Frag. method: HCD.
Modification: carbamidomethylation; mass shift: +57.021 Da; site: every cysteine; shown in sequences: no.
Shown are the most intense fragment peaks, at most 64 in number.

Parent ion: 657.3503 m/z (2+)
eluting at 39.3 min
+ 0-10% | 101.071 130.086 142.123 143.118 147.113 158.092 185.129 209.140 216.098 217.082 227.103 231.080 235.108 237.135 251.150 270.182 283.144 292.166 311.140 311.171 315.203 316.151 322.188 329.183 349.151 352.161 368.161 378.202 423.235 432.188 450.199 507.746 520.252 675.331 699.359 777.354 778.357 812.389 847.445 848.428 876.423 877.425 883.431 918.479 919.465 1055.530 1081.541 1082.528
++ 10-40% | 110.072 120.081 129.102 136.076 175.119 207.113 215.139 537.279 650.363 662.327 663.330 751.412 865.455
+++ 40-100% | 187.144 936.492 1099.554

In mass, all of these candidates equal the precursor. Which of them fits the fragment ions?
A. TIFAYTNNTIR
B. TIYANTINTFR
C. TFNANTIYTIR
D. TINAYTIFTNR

B, peptide TIYANTINTFR.

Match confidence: confident
Fragment assignments: immonium F = 120.081 | immonium Y = 136.076 | y1-NH3+ = 158.092 | y1+ = 175.119 | a2+ = 187.144 | internal YA-CO = 207.113 | b2+ = 215.139 | internal NT = 216.098 | internal YA = 235.108 | internal NTI-H2O = 311.171 | y2+ = 322.188 | internal NTI = 329.183 | internal YAN = 349.151 | b3+ = 378.202 | y3+ = 423.235 | internal YANT = 450.199 | y4-NH3+ = 520.252 | y4+ = 537.279 | y5+ = 650.363 | y6+ = 751.412 | y7-H2O+ = 847.445 | y7-NH3+ = 848.428 | y7+ = 865.455 | y8-H2O+ = 918.479 | y8-NH3+ = 919.465 | y8+ = 936.492 | y9-H2O+ = 1081.541 | y9-NH3+ = 1082.528 | y9+ = 1099.554